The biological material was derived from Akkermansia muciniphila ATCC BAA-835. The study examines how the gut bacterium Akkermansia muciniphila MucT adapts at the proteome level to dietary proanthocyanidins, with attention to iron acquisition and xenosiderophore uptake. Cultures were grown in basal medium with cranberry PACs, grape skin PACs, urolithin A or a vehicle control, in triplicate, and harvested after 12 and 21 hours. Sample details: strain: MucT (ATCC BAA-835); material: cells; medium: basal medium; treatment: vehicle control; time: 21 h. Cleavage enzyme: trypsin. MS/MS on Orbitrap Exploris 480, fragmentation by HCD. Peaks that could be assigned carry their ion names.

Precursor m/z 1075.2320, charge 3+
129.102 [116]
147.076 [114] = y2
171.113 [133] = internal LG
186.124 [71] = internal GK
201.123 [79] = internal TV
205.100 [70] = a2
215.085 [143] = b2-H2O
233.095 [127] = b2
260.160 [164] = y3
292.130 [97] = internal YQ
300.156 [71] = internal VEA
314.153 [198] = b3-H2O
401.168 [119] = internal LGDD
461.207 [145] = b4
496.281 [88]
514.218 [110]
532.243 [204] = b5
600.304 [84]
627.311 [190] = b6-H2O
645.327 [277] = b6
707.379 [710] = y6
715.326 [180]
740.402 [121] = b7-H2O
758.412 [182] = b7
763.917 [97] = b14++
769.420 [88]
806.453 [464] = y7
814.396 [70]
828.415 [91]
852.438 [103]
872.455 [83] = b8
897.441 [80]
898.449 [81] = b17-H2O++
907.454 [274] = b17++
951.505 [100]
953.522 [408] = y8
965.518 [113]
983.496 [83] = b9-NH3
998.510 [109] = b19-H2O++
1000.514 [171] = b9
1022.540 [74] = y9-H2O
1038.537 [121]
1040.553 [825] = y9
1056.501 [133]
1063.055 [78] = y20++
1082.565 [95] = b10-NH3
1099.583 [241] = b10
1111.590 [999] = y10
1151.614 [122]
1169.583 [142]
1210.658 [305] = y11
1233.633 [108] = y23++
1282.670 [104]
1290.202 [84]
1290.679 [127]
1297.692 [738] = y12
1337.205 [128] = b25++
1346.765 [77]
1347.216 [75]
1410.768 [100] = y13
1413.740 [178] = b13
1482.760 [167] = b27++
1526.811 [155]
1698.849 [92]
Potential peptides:
1) MTVEALLNQVGKELGDDISVASFVRYQLGA: very high
Modifications: none | Molecular formula: C142H231N37O46S | Calculated monoisotopic mass: 3222.6595 Da | Explained intensity: 79% | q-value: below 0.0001 | From protein: Elongation factor Ts (tsf, B2UPX5) | Stretches of unproven order: M1-T2, V3-E4, G11-E13, G15-D17, Y26-Q27, G29-A30